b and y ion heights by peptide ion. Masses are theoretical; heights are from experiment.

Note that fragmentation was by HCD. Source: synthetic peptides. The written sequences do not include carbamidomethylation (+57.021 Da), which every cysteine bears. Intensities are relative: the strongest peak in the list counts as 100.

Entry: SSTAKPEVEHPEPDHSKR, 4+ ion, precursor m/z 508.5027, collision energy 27
175.071 | 14 = b2
264.156 | 57 = y4(2+)
370.196 | 29 = y6(2+)
390.246 | 29 = y3
465.232 | 43 = b9(2+)
483.244 | 100 = y8(2+)
487.236 | 14 = y12(3+)
519.587 | 57 = y13(3+)
533.762 | 43 = b10(2+)
551.773 | 14 = y9(2+)
562.285 | 29 = y14(3+)
619.646 | 86 = y16(3+)
646.810 | 14 = b12(2+)
648.657 | 14 = y17(3+)
739.385 | 29 = y6
752.849 | 43 = b14(2+)
778.876 | 57 = y13(2+)
929.457 | 29 = b9

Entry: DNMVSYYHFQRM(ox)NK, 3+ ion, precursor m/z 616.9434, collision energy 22
230.077 | 32 = b2
361.118 | 16 = b3
460.186 | 6 = b4
570.274 | 4 = y8(2+)
651.806 | 9 = y9(2+)
695.322 | 100 = y10(2+)
744.856 | 67 = y11(2+)
810.377 | 44 = y12(2+)

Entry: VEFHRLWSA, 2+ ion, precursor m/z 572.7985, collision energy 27
177.087 | 16 = y2
229.118 | 57 = b2
335.177 | 2 = b5(2+)
363.166 | 9 = y3
376.187 | 5 = b3
385.209 | 16 = y6(2+)
391.719 | 9 = b6(2+)
458.743 | 100 = y7(2+)
476.250 | 3 = y4
484.759 | 51 = b7(2+)
513.246 | 7 = b4
523.264 | 36 = y8(2+)
528.275 | 46 = b8(2+)
632.352 | 30 = y5
669.347 | 12 = b5
769.410 | 46 = y6
782.431 | 27 = b6
916.479 | 77 = y7
968.510 | 14 = b7
1045.521 | 14 = y8

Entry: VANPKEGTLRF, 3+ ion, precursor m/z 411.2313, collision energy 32
166.086 | 28 = y1
171.113 | 14 = b2
322.187 | 6 = y2
425.743 | 25 = y7(2+)
435.271 | 8 = y3
474.269 | 66 = y8(2+)
531.291 | 11 = y9(2+)
536.319 | 4 = y4
566.809 | 10 = y10(2+)
593.341 | 57 = y5
722.383 | 100 = y6
850.478 | 26 = y7
947.531 | 28 = y8